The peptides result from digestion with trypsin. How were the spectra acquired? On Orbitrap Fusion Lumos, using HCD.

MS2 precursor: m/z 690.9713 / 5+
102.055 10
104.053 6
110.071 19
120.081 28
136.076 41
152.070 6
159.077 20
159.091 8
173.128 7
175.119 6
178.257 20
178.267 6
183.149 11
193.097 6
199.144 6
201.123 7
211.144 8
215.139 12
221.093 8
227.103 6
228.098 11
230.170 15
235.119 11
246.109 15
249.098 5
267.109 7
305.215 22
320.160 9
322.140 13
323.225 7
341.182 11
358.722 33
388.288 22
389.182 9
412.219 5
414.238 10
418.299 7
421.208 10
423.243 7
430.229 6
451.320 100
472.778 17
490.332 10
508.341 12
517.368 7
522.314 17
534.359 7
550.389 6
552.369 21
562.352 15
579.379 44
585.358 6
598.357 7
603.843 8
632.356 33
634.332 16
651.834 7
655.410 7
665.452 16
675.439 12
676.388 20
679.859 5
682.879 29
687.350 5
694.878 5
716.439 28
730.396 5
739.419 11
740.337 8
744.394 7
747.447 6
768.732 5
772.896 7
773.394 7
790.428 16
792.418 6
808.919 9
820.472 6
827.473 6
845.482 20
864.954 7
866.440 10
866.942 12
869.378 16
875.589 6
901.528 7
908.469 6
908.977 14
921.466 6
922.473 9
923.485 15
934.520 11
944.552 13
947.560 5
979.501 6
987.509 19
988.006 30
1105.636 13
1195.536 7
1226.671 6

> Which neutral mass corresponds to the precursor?
Taking the proton mass 1.00728 off the m/z and then multiplying by 5 gives 3449.820 Da.

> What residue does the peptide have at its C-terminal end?
Lysine [K].

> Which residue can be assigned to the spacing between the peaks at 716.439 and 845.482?
A gap of 129.043 fits glutamate (E), residue mass 129.043.

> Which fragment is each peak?
451.320 -> y1 +K[TMTpro], 579.379 -> y2 +Q, 716.439 -> y3 +H, 358.722 -> y3++, 845.482 -> y4 +E, 423.243 -> y4++, 944.552 -> y5 +V, 472.778 -> y5++, 522.314 -> y6++ +V, 603.843 -> y7++ +Y, 632.356 -> y8++ +G, 682.879 -> y9++ +T, 739.419 -> y10++ +I, 159.077 -> b2 +SA, 246.109 -> b3 +S, 430.229 -> b5 +LA, 1105.636 -> b8 +WGK[TMTpro], 866.440 -> b14++, 987.509 -> b16++ +LE, 562.352 -> y2-NH3, 827.473 -> y4-H2O, 414.238 -> y4-H2O++, 228.098 -> b3-H2O, 341.182 -> b4-H2O, 412.219 -> b5-H2O, 173.128 -> internal SL-CO, 193.097 -> internal GY-CO, 199.144 -> internal VV, 201.123 -> internal SL, 215.139 -> internal IT, 221.093 -> internal GY, 235.119 -> internal PH, 249.098 -> internal EH-H2O, 267.109 -> internal EH, 320.160 -> internal GYV, 322.140 -> internal TGY, 421.208 -> internal TGYV, 490.332 -> internal GK[TMTpro], 747.447 -> internal AWGK[TMTpro], 102.055 -> E immonium, 110.071 -> H immonium, 136.076 -> Y immonium, 159.091 -> W immonium, 305.215 -> tag ion, 866.942 -> b14++ 13C, 988.006 -> b16++ 13C

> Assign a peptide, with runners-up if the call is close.
SASLAWGK[TMTpro]PHYDGGLEITGYVVEHQK[TMTpro] [high, 99%]

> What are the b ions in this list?
b2, b3, b5, b8, b14 and b16.

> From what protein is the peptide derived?
Titin (Ttn, A2ASS6), residues 22477 to 22502.